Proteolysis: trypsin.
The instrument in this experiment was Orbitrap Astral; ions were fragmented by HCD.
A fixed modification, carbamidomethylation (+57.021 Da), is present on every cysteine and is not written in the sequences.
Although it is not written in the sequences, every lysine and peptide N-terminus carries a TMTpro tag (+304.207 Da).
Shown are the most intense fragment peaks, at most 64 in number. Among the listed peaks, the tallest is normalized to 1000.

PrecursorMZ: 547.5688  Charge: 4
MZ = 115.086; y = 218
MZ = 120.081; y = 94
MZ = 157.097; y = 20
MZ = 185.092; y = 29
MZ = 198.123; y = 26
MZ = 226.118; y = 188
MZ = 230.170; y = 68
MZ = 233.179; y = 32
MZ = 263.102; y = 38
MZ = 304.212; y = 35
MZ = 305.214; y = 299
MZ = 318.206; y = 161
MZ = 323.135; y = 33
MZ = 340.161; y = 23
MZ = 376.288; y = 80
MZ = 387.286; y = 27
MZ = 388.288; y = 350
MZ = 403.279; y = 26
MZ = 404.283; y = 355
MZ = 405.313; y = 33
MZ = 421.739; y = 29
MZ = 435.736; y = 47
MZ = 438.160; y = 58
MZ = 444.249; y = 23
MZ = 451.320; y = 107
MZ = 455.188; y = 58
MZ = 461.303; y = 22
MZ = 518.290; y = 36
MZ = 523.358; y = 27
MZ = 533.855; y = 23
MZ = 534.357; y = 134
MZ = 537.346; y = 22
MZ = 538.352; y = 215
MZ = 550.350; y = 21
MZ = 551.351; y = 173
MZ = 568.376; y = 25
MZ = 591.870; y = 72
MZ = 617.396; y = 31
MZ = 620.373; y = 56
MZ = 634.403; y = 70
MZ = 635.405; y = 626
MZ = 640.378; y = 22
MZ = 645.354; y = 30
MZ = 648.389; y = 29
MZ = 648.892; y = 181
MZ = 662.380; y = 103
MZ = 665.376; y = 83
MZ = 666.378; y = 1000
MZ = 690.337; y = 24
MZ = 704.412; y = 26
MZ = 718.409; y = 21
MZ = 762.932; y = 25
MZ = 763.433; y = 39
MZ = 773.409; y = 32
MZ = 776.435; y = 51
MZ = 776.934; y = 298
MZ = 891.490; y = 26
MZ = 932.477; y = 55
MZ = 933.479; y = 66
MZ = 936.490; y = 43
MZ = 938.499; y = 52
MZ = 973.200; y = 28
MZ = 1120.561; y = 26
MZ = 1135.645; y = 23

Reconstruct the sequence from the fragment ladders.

Precursor m/z 547.5688 at 4+ works out to 2186.246 Da neutral mass.

The y ions, taken from the C-terminus, build up from water plus a proton (19.018):
y1 451.320: +432.302 = K(+304.21)
y2 538.352: +87.032 = S
y3 635.405: +97.053 = P
Difference between MH+ and the last y ion: 1551.85 = a gap, left open

From a start of one proton (1.007), the b ions read from the N-terminal end:
b1 404.283: +403.276 = V with the terminal +304.21
b2 551.351: +147.068 = F
b3 666.378: +115.027 = D
b4 763.433: +97.055 = P
b5 891.490: +128.057 = Q
b7 1120.561: +229.071 = maybe D + N; order not shown

Given the precursor mass, the b ion at 1120.561 and the y ion at 635.405 break bonds that are 432.29 apart: K(+304.21)

Together the steps give VFDPQ{229.071}KPSK, with each open stretch written as its mass.

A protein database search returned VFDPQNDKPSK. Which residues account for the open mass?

ND weighs 229.070, for the gap of 229.071.
The whole peptide comes to 2186.252 Da, against 2186.246 measured.

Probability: 99%
Peak labels: 666.378 is b3 | 635.405 is y3 | 404.283 is b1 | 305.214 is cleaved tag | 776.934 is b8 2+ | 538.352 is y2 | 226.118 is int. PQ | 648.892 is y6 2+ | 551.351 is b2 | 318.206 is y3 2+ | 534.357 is y4 2+ | 451.320 is y1 | 662.380 is int. NDK | 120.081 is imm. F | 376.288 is a1 | 591.870 is y5 2+ | 455.188 is int. DPQN | 763.433 is b4 | 263.102 is int. FD | 617.396 is y3-H2O | 185.092 is int. PS | 523.358 is a2 | 891.490 is b5 | 1120.561 is b7 | 198.123 is int. PQ-CO | 704.412 is y7-NH3 2+ | 340.161 is int. PQN | 640.378 is y6-NH3 2+ | 157.097 is int. PS-CO